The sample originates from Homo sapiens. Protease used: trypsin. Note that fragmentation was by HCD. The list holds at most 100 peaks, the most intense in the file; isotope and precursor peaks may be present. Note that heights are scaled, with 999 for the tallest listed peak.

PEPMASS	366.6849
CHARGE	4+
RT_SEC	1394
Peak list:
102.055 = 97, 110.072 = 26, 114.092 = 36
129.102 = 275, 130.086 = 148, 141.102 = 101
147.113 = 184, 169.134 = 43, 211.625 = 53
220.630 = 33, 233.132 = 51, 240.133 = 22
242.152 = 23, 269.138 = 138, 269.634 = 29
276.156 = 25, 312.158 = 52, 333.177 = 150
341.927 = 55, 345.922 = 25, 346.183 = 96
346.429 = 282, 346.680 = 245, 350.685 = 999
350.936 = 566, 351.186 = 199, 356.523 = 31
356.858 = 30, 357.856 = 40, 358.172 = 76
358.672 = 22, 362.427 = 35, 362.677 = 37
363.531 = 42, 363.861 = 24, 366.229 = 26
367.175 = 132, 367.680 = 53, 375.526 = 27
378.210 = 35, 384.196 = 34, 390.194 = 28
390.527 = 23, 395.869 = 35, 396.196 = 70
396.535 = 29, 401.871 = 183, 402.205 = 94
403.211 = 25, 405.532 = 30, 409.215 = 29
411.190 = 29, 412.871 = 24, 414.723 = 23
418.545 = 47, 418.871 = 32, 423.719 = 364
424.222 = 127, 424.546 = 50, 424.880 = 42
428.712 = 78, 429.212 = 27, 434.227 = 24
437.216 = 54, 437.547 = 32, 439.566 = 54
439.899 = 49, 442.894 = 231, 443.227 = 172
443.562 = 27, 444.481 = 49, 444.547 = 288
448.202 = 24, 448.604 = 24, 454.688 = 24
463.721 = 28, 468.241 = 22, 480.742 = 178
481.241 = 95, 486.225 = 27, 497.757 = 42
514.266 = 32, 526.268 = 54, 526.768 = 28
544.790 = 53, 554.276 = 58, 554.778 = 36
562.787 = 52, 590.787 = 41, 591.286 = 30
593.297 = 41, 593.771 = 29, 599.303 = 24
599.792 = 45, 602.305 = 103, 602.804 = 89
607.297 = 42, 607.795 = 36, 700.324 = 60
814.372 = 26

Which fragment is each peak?
350.685: precursor-CH4SO++++
350.936: precursor-CH4SO++++ M+1
423.719: y7++
129.102: y1-H2O
351.186: precursor-CH4SO++++ M+2
147.113: y1
401.871: y10+++
480.742: y8++
333.177: y3
130.086: y1-NH3
424.222: y7++ M+1
602.305: y10++
102.055: E immonium
481.241: y8++ M+1
402.205: y10+++ M+1
602.804: y10++ M+1
358.172: y6-H2O++
439.566: y11+++
544.790: y9++
312.158: b3-CH4SO
233.132: a2
439.899: y11+++ M+1
363.531: y9+++
593.297: y10-H2O++
362.677: precursor-NH3++++ M+1
362.427: precursor-NH3++++
514.266: int(LRED)
276.156: y2
448.202: y4
358.672: y6-H2O++ M+1

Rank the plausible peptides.
M(ox)IDKNLREDGEK - 99%

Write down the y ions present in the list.
y1, y2, y3, y4, y7, y8, y9, y10 and y11.